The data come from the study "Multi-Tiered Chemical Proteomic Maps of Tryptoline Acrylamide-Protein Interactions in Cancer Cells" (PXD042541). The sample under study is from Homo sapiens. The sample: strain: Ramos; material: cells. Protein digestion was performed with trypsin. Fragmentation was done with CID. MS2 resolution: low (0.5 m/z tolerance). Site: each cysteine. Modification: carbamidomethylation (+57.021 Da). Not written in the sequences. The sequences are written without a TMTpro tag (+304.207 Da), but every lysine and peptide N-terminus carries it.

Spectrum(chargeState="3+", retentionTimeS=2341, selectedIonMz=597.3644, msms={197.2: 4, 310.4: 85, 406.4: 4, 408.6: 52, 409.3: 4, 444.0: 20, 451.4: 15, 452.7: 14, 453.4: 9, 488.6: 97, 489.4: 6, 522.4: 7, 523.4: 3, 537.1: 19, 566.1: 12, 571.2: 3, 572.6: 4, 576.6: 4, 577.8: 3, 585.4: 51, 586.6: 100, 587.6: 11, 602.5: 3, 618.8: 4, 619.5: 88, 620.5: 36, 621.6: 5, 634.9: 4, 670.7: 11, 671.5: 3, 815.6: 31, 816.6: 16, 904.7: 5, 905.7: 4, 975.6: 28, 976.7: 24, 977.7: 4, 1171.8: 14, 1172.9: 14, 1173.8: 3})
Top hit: TPVSSQAPVPAK
Chance of being right: 99%
Mods: only the fixed ones
Precursor error: +6.6 ppm
Explained intensity: 79%
Bonds covered: 7 of 11
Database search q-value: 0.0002
Protein match: Phosphatidylinositol 3,4,5-trisphosphate 5-phosphatase 1 (INPP5D, Q92835)
Position in protein: 1108-1119
Neutral mass: 1789.071 Da
Order not shown by the fragments: P2-Q6
Assigned peaks: 310.4 y3^2, 406.4 b1, 408.6 y5^2, 444.0 y6^2 or b6-H2O^2, 451.4 y1, 452.7 b6^2, 488.6 b7^2, 522.4 y2, 523.4 y2 isotope, 537.1 b8^2, 586.6 b9^2, 619.5 y3, 620.5 y3 isotope, 634.9 b10^2, 670.7 b11^2, 815.6 y5, 816.6 y5 isotope, 904.7 b6, 975.6 b7, 1171.8 b9